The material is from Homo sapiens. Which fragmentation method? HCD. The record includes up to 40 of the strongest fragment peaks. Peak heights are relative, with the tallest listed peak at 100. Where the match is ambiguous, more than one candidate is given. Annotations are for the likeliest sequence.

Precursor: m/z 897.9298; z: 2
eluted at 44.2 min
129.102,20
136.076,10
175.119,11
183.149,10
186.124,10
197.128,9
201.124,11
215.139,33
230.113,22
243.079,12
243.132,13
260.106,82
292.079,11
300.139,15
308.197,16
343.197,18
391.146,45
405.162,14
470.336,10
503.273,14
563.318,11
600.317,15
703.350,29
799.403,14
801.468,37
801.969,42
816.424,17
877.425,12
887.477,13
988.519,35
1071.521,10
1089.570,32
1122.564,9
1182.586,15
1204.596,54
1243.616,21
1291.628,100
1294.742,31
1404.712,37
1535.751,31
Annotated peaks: y1 +R = 175.119; y4 +AWA = 503.273; y6 +AE = 703.350; y8 +AI = 887.477; y9 +T = 988.519; y10 +T = 1089.570; y11 +N(deam) = 1204.596; y12 +S = 1291.628; y13 +L = 1404.712; y14 +M = 1535.751; b2 +VC(cam) = 260.106; b3 +M = 391.146; y7-NH3 = 799.403; int(LS) = 201.124; int(C(cam)M) = 292.079; int(C(cam)ML) = 405.162
Call: VC(cam)MLSN(deam)TTAIAEAWAR (very high, 99%)
Modifications: carbamidomethylation on C2 and deamidation on N6 | Calculated monoisotopic mass: 1793.8440 Da | Precursor mass error: +0.6 ppm